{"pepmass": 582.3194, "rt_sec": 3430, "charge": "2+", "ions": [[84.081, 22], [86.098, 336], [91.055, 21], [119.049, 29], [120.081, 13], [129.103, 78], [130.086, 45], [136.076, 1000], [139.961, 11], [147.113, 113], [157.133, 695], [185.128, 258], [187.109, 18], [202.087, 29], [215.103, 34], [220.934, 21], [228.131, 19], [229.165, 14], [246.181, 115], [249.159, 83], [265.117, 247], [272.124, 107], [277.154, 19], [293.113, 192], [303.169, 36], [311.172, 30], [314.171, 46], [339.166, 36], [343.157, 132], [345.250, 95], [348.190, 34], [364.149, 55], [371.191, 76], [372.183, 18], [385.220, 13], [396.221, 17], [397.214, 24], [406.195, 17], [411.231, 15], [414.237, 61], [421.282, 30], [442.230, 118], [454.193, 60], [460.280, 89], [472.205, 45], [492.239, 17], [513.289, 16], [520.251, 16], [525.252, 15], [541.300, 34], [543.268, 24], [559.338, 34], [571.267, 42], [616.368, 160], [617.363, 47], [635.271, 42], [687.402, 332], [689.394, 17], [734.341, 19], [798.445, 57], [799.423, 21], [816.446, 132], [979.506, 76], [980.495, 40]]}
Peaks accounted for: imm K-NH3 at 84.081; imm L/I at 86.098; y1-H2O at 129.103; y1-NH3 at 130.086; imm Y at 136.076; y1 at 147.113; a2 at 157.133; b2 at 185.128; internal VD-CO at 187.109; internal VD at 215.103; y2 at 246.181; internal LY-CO at 249.159; internal YE-CO at 265.117; internal GVD at 272.124; internal LY at 277.154; internal YE at 293.113; internal VDV at 314.171; y3 at 345.250; b3 at 348.190; internal YEA at 364.149; internal GVDV at 371.191; internal LYE at 406.195; y4 at 460.280; y5 at 559.338; y6 at 616.368; y7 at 687.402; y8-H2O at 798.445; y8-NH3 at 799.423; y8 at 816.446; y9 at 979.506
Call: ALYEAGVDVVK
Estimated probability: 99%
Other contenders: none in contention
Modified residues: none | Formula: C53H86N12O17 | Explained intensity: 80% | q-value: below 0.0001 | Species: Streptococcus pneumoniae | Neutral mass: 1162.624 Da

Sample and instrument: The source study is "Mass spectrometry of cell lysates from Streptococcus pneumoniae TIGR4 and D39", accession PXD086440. The study covers Streptococcus pneumoniae TIGR4 and Streptococcus pneumoniae D39. Experimental condition: strain: D39; genotype: wild type; material: cell lysate; extract: size-exclusion fractions 4-5, >10 kDa, SDS-PAGE band. The proteins had been digested by trypsin. What were the spectra measured on? Q Exactive HF.